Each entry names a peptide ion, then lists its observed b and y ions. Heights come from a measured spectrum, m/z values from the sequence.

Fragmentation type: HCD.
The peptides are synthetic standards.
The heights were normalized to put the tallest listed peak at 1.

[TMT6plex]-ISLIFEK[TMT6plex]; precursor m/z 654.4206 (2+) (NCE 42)
343.254 ... 0.690 <b1>
376.276 ... 1.000 <y1>
430.286 ... 0.910 <b2>
505.318 ... 0.350 <y2>
543.370 ... 0.820 <b3>
652.387 ... 0.720 <y3>
656.454 ... 0.490 <b4>
765.471 ... 0.340 <y4>
803.523 ... 0.150 <b5>
878.555 ... 0.100 <y5>
932.565 ... 0.110 <b6>
965.587 ... 0.280 <y6>

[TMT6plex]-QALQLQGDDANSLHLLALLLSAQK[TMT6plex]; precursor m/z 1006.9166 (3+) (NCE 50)
358.229 ... 0.560 <b1>
376.276 ... 0.280 <y1>
429.266 ... 0.700 <b2>
504.334 ... 0.140 <y2>
542.350 ... 0.690 <b3>
575.371 ... 0.100 <y3>
662.403 ... 0.170 <y4>
670.409 ... 1.000 <b4>
775.488 ... 0.090 <y5>
783.493 ... 0.380 <b5>
888.572 ... 0.050 <y6>
911.551 ... 0.210 <b6>
968.573 ... 0.070 <b7>
1001.656 ... 0.020 <y7>
1072.693 ... 0.020 <y8>
1083.600 ... 0.090 <b8>
1185.777 ... 0.010 <y9>
1198.627 ... 0.130 <b9>
1269.664 ... 0.050 <b10>
1383.707 ... 0.040 <b11>
1470.739 ... 0.020 <b12>

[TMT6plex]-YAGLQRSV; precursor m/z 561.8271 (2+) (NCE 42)
118.086 ... 0.070 <y1>
205.118 ... 0.200 <y2>
361.219 ... 0.070 <y3>
393.234 ... 0.330 <b1>
459.772 ... 0.180 <b6++>
464.271 ... 0.240 <b2>
489.278 ... 0.100 <y4>
503.288 ... 0.070 <b7++>
521.292 ... 1.000 <b3>
602.362 ... 0.030 <y5>
634.376 ... 0.570 <b4>
659.383 ... 0.110 <y6>
730.421 ... 0.230 <y7>
762.435 ... 0.190 <b5>

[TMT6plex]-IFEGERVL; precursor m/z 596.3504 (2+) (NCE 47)
132.102 ... 0.110 <y1>
231.170 ... 0.260 <y2>
343.254 ... 1.000 <b1>
387.271 ... 0.360 <y3>
481.269 ... 0.090 <b6++>
490.323 ... 0.460 <b2>
516.314 ... 0.030 <y4>
573.336 ... 0.440 <y5>
619.365 ... 0.530 <b3>
676.387 ... 0.430 <b4>
702.378 ... 0.080 <y6>
805.429 ... 0.280 <b5>
849.446 ... 0.240 <y7>

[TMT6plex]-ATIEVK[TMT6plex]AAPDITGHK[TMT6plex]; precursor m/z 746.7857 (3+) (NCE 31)
301.207 ... 0.125 <b1>
376.276 ... 0.375 <y1>
550.858 ... 0.125 <b6++>
586.376 ... 0.500 <b7++>
621.895 ... 1.000 <b8++>
671.404 ... 0.125 <y4>
727.935 ... 0.750 <b10++>
784.488 ... 0.500 <y5>
996.568 ... 0.375 <y7>

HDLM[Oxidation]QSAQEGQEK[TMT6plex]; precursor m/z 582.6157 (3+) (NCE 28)
253.093 ... 0.050 <b2>
317.192 ... 0.090 <y3++>
321.139 ... 0.060 <b5++>
345.703 ... 0.080 <y4++>
364.655 ... 0.220 <b6++>
366.177 ... 0.080 <b3>
376.276 ... 0.750 <y1>
400.174 ... 0.080 <b7++>
464.203 ... 0.060 <b8++>
474.253 ... 0.130 <y6++>
505.318 ... 1.000 <y2>
513.213 ... 0.150 <b4>
528.724 ... 0.470 <b9++>
557.235 ... 0.090 <b10++>
633.377 ... 0.330 <y3>
641.271 ... 0.300 <b5>
685.786 ... 0.080 <b12++>
690.398 ... 0.600 <y4>
728.303 ... 0.200 <b6>
799.340 ... 0.450 <b7>
819.441 ... 0.350 <y5>
927.399 ... 0.330 <b8>
1056.442 ... 0.150 <b9>
1113.463 ... 0.070 <b10>

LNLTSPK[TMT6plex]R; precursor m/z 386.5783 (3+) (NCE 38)
175.119 ... 0.610 <y1>
228.134 ... 0.320 <b2>
315.218 ... 0.240 <y3++>
341.218 ... 0.050 <b3>
358.734 ... 0.450 <y4++>
409.258 ... 0.660 <y5++>
465.800 ... 0.800 <y6++>
522.822 ... 1.000 <y7++>
629.430 ... 0.030 <y3>
716.462 ... 0.070 <y4>
817.509 ... 0.090 <y5>